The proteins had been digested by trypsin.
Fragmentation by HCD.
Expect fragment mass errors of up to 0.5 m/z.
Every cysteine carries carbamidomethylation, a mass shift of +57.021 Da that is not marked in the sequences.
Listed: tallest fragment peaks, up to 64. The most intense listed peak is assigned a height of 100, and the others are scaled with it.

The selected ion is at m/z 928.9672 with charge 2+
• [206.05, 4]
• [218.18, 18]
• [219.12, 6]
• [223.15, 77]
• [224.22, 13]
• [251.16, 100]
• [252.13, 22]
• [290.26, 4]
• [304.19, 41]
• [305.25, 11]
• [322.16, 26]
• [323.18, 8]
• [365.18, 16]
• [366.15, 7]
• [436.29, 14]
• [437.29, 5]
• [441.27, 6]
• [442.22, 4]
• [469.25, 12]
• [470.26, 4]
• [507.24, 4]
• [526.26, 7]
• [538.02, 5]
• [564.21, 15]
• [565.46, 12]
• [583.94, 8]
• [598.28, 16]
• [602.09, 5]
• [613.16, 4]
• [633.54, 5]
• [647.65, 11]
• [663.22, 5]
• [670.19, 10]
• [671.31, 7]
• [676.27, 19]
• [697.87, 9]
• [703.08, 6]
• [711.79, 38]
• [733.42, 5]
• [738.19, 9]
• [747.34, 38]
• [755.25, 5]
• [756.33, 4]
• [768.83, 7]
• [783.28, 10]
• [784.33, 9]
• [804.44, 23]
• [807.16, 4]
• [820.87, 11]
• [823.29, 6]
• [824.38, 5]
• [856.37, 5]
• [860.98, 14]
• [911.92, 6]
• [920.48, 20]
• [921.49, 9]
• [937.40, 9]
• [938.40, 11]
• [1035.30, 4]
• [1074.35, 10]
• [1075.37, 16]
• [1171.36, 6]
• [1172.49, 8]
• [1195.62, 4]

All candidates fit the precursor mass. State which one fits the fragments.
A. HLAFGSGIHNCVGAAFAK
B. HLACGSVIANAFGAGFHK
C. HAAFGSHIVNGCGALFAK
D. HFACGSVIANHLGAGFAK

Answer: A
b and y ions matched to peaks: 25 for A, 4 for B, 9 for C and 7 for D.

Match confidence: very high, 99%
Peak assignments: y2 (218.18), y3 (365.18), y4 (436.29), y5 (507.24), y6 (564.21), y8 (823.29), y9 (937.40), b2 (251.16), b3 (322.16), b4 (469.25), b5 (526.26), b6 (613.16), b7 (670.19), b8 (783.28), b14++ (711.79), b15++ (747.34), b3-H2O (304.19), a2 (223.15), a4 (441.27), y4 isotope (437.29), b4 isotope (470.26)